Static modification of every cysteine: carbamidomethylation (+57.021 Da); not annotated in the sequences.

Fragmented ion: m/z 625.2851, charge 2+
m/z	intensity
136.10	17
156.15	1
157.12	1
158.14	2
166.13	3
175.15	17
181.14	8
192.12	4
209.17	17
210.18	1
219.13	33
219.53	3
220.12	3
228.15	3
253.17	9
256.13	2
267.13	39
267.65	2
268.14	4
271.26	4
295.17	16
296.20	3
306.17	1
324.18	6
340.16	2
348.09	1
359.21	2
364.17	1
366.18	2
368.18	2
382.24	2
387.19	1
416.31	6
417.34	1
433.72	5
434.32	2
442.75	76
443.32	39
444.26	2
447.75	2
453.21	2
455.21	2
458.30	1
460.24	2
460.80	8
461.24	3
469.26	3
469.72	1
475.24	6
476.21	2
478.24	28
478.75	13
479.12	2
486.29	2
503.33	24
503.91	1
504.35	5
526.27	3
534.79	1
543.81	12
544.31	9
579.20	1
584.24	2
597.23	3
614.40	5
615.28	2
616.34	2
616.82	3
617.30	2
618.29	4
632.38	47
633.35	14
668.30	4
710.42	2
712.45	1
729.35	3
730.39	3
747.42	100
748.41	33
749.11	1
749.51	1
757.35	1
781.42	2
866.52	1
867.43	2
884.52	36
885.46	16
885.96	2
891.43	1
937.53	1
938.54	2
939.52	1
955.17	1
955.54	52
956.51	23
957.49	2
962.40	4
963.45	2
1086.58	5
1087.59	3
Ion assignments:
175.15: y1+
267.13: a2+
271.26: y2-NH3+
295.17: b2+
366.18: b3+
416.31: y4+
417.34: y4+ isotope
442.75: y8++
475.24: a4+
478.24: y9++
503.33: y5+ or b4+
543.81: y10++
614.40: y6-H2O+
616.34: p-H2O++
618.29: b5+
632.38: y6+
633.35: y6+ isotope
730.39: y7-NH3+
747.42: y7+
748.41: y7+ isotope
867.43: y8-NH3+
884.52: y8+
885.46: y8+ isotope
955.54: y9+
956.51: y9+ isotope
962.40: b9+
963.45: b9+ isotope
1086.58: y10+
1087.59: y10+ isotope
Peptide matches:
* YMAHDESGALR | 0.99
Calculated mass: 1248.5557 Da | Mass error: -0.1 ppm | Matched intensity: 67% | Backbone bonds with an ion: 8 of 10 | Protein: Small ribosomal subunit protein uS17c (CHLRE_02g118950v5, A8JGS2) | Location: 66-76 | Taxon: Chlamydomonas reinhardtii | Neutral mass: 1248.556 Da | Residues the ladder does not order: E6-S7, G8-A9

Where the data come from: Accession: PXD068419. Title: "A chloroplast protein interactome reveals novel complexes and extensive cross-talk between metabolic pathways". The sample was obtained from Chlamydomonas reinhardtii. Sample conditions: material: cells; genotype: expressing Venus-3xFLAG-tagged chloroplast protein; treatment: anti-FLAG affinity purification; medium: TP medium, air bubbling, 150 umol photons m-2 s-1 light; extract: FLAG pull-down eluate, in-gel tryptic digest. Digestion was done with trypsin. The experiment used Orbitrap Fusion Lumos as its mass spectrometer. Fragment tolerance: 0.5 m/z.